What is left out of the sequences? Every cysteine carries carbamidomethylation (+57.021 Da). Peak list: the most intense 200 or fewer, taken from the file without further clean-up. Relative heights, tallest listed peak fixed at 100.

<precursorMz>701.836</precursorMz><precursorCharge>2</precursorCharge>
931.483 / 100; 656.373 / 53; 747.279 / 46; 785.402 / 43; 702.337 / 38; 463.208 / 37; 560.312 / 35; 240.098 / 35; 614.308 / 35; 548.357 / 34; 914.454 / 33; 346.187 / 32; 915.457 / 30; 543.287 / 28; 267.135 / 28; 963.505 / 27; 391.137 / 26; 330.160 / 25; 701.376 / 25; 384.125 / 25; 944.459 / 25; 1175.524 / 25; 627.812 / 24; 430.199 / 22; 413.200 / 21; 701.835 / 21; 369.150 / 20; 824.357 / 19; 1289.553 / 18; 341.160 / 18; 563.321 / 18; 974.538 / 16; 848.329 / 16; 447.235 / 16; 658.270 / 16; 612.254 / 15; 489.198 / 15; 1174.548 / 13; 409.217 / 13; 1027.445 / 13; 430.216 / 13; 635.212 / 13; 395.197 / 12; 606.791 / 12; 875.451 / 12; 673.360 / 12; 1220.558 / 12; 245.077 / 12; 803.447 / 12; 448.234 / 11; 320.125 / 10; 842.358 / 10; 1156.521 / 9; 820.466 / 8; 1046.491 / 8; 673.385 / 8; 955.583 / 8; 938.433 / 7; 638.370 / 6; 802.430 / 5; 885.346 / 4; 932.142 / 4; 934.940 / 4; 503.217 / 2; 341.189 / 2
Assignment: no peptide assigned
Precursor neutral mass: 1401.657 Da

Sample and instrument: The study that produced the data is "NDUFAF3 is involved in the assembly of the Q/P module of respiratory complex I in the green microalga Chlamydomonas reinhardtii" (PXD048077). Species of origin: Chlamydomonas reinhardtii. Experimental condition: material: purified mitochondria; extract: immunoprecipitation eluate. Proteins were proteolysed with trypsin. These spectra were measured on Q Exactive.